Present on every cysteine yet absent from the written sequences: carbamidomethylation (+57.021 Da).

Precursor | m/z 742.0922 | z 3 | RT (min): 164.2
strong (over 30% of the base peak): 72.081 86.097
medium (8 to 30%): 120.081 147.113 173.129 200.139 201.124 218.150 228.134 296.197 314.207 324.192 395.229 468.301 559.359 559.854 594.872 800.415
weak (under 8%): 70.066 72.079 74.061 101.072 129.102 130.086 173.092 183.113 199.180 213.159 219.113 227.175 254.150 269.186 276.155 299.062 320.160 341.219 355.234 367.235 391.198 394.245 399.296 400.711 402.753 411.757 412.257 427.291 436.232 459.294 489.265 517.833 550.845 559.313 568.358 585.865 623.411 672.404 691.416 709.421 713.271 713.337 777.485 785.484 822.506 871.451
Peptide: QVIAPLSLIVTAFAPVDNVEK
Confidence: high, 99%
Molecular formula: C103H170N24O30 | Precursor error: +1.5 ppm | Bonds covered: 10 of 20 | Order not fixed by the main ion series: Q1-V2, P5-S7, I9-F13, P15-D17, N18-V19
Assigned peaks:
imm P	70.066
imm V	72.081
y1(2+)	74.061
imm L/I	86.097
a1	101.072
imm F	120.081
y1-18	129.102
y1-17	130.086
y1	147.113
internal TA	173.092
internal LS-28	173.129
internal LS-18	183.113
internal LI-28	199.180
a2	200.139
internal LS	201.124
internal VI	213.159
internal AF	219.113
internal LI	227.175
b2	228.134
y2	276.155
internal LSL-18	296.197
internal LSL	314.207
internal TAF	320.160
b3-17	324.192
b3	341.219
internal TAFA	391.198
b4-18	394.245
b4-17	395.229
y7(2+)	400.711
b4	412.257
internal LSLI	427.291
y8(2+)	436.232
y4	489.265
internal PLSLIV	623.411
b7-18	691.416
b7	709.421
y7	800.415
b8	822.506
y8	871.451

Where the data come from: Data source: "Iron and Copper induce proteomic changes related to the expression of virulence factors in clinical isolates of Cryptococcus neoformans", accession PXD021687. The origin of the sample is Cryptococcus neoformans VNI. Experimental condition: strain: clinical isolate 2807 (VNI); material: cytoplasmic protein extract of yeast cells; medium: minimal medium. Protease for the digest: trypsin. Run on Q Exactive HF.